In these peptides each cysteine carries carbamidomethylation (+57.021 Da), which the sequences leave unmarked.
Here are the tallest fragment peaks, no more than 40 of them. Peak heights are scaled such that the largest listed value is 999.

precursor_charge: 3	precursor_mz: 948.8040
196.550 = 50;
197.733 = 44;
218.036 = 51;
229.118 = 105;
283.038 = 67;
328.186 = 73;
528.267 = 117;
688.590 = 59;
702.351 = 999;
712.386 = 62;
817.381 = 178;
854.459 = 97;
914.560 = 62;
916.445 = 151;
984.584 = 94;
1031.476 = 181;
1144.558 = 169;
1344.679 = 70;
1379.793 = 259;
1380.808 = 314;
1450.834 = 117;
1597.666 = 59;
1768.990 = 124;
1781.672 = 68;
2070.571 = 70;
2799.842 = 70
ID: EVIDAIAAAISGTAGCSLLDVDPGASTNR
Estimated probability: 0.90
Modified residues: only the fixed ones
Chemical formula: C118H198N34O45S
Calculated monoisotopic mass: 2843.3971 Da
Matched intensity: 59%
Protein match: Formimidoyltransferase-cyclodeaminase (FTCD, A0A671YZ77)
Organism: Sparus aurata
Stretches of unproven order: E1-V2, I3-A5, I6-A7, I10-C16, S17-L18, P23-R29
Annotated peaks:
702.351 y7
1031.476 y10
817.381 y8
1144.558 y11
916.445 y9
528.267 b5
229.118 b2
854.459 b9
328.186 int. VID
1344.679 y13
712.386 b7

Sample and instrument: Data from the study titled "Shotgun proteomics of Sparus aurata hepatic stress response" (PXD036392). Material from Sparus aurata was analysed. Experimental condition: material: liver; trial: overcrowding; time: 54 days. Enzyme used for proteolysis: trypsin. Instrument for these spectra: Q Exactive.